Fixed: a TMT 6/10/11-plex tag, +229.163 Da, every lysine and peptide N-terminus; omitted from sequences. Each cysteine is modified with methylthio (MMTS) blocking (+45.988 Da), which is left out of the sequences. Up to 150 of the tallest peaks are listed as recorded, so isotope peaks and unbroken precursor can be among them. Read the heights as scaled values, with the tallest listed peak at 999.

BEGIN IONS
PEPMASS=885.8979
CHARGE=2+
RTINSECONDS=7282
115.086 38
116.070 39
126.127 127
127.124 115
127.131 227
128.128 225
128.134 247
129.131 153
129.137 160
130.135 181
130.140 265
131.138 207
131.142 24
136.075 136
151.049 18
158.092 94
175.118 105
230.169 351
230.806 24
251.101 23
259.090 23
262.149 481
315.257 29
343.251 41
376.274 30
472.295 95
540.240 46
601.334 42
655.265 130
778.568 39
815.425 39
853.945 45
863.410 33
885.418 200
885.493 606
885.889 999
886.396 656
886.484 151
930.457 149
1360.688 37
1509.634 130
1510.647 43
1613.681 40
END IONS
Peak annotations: y1 +R at 175.118, y2 +S at 262.149, y4 +YD at 540.240, y5 +D at 655.265, b1 +L at 343.251, b2 +E at 472.295, b3 +E at 601.334, b5 +VD at 815.425, b6 +D at 930.457, b11 at 1509.634, y1-NH3 at 158.092, a1 at 315.257, prec++ at 885.889, int(EE) at 259.090, imm. Y at 136.075, intact tag at 230.169, reporter at 126.127, reporter at 127.124, reporter at 127.131, reporter at 128.128, reporter at 128.134, reporter at 129.131, reporter at 129.137, reporter at 130.135, reporter at 130.140, reporter at 131.138, reporter at 131.142, prec++ M+1 at 886.396, b11 M+1 at 1510.647
Candidate peptides:
  LEEVDDADDYDSR	highly likely, 90%
Explained intensity: 81% | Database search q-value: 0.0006 | Protein match: Calpain-1 catalytic subunit (Capn1, P97571) | Protein positions: 401-413 | Protein's organism: Rattus norvegicus

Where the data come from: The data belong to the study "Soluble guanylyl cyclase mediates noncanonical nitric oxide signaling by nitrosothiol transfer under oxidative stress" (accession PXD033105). Organisms in this study: Mus musculus and Rattus norvegicus. The study asks how soluble guanylyl cyclase (GC1) alpha subunit transfers nitrosothiols to other proteins (transnitrosation) under oxidative stress, including to oxidized thioredoxin 1 and RhoA. Cysteine S-nitrosation targets were identified by TMT-labelled quantitative proteomics with biotin-switch enrichment of modified peptides. The peptides result from digestion with trypsin. Spectrometer: Q Exactive HF.